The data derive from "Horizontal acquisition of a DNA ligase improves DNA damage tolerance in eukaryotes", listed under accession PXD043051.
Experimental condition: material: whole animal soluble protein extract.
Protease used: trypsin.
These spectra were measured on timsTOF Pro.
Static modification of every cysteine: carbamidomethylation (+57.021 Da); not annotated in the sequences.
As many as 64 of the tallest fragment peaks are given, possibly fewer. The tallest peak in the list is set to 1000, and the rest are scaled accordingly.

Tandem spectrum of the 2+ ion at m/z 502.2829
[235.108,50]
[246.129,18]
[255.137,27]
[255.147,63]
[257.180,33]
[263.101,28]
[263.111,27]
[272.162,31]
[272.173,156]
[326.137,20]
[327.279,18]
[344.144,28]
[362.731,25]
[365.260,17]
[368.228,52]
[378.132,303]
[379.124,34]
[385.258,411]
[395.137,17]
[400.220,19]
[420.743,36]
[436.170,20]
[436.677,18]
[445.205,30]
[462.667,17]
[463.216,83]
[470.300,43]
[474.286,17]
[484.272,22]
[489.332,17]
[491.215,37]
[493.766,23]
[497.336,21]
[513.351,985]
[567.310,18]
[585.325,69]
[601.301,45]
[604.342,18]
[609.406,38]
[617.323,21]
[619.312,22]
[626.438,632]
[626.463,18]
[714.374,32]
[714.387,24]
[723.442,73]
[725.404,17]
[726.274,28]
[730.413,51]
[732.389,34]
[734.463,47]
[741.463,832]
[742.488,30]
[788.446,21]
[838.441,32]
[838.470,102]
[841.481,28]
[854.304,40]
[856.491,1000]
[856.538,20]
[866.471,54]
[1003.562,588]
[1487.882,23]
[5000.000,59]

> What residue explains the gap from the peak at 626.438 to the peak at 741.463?
The difference is 115.025, which corresponds to aspartate (D), residue mass 115.027.

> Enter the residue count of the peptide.
The peptide has 8 residues.

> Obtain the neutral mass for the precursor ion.
The neutral mass is 1002.551 Da, from (m/z − 1.00728) × 2.

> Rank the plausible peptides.
FDDIKIPR 99%

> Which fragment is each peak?
235.108: a2+, 255.147: y2-NH3+, 257.180: y4++, 263.101: b2+, 272.173: y2+, 344.144: internal-DDI, 368.228: y3-NH3+, 378.132: b3+, 385.258: y3+, 463.216: a4+, 470.300: internal-DIKI, 491.215: b4+, 493.766: precursor-NH3++, 513.351: y4+, 601.301: b5-H2O+, 609.406: y5-NH3+, 619.312: b5+, 626.438: y5+, 714.387: b6-H2O+, 723.442: y6-H2O+, 732.389: b6+, 741.463: y6+, 838.470: y7-H2O+, 856.491: y7+, 1003.562: precursor+

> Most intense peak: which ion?
The ion y7+ gives the peak at m/z 856.491; it corresponds to the last 7 residues (DDIKIPR), charge 1+.

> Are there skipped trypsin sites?
Yes: after K5 (1 in all).

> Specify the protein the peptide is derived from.
Uncharacterized protein (EDS130_LOCUS2178, A0A813N1N0, Adineta ricciae), residues 108 to 115 (not unique: other genes encoding it, 1).